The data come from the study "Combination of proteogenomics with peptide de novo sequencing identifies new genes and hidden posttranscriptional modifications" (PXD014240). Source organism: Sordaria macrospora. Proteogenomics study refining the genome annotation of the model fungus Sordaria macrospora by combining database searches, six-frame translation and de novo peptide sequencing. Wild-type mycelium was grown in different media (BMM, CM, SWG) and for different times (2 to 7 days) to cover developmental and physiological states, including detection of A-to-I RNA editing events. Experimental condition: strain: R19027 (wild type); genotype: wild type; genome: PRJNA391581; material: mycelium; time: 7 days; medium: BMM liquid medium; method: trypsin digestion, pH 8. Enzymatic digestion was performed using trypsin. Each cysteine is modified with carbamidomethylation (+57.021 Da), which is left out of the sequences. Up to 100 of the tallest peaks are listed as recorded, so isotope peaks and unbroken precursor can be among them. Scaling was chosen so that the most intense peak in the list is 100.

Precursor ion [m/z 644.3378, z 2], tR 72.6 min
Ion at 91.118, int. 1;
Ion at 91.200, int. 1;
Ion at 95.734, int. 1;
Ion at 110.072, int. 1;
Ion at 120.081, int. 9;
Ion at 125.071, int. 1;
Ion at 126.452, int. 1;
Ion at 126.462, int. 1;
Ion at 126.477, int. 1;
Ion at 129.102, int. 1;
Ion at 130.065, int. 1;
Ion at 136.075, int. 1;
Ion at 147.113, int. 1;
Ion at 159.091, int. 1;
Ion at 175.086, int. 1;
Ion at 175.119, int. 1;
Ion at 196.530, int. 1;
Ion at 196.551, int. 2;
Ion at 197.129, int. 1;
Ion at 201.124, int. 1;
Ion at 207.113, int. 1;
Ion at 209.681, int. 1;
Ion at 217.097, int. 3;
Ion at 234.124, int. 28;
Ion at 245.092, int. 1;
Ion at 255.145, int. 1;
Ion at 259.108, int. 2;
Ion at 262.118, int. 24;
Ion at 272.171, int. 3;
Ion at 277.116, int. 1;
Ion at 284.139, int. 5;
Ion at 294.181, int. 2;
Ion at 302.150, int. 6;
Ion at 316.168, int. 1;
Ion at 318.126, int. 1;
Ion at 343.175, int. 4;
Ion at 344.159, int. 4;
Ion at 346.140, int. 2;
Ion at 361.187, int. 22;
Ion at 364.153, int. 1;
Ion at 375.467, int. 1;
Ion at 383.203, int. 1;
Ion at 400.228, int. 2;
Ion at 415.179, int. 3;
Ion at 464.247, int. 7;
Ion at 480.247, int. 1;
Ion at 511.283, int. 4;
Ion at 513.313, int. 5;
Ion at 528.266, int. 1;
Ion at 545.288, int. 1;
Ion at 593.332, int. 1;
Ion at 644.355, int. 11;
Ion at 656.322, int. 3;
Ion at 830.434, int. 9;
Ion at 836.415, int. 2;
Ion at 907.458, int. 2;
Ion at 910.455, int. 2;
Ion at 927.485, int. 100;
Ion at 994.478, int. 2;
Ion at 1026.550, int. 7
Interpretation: NFVPWMLQPR
P(correct): 0.99
PTMs: none
Molecular formula: C61H90N16O13S
Mass error: +1.3 ppm
Explained intensity: 82%
From protein: Beta-hexosaminidase (SMACR_04610, A0A8S9A4X4)
Protein positions: 85-94
Precursor neutral mass: 1286.661 Da
Cleavage: one end was not made by the enzyme
Matched peaks: 120.08 [imm. F] | 159.09 [imm. W] | 175.12 [y_1] | 197.13 [int(VP)] | 234.12 [a_2] | 245.09 [b_2-17] | 255.15 [y_2-17] | 262.12 [b_2] | 272.17 [y_2] | 284.14 [int(PW)] | 318.13 [int(WM)] | 343.18 [b_3-18] | 344.16 [b_3-17] | 361.19 [b_3] | 383.20 [y_3-17] | 400.23 [y_3] | 415.18 [int(PWM)] | 464.25 [y_7^2+] | 513.31 [y_4] | 528.27 [int(PWML)] | 656.32 [int(PWMLQ)] | 830.43 [y_6] | 910.46 [y_7-17] | 927.49 [y_7] | 1026.55 [y_8]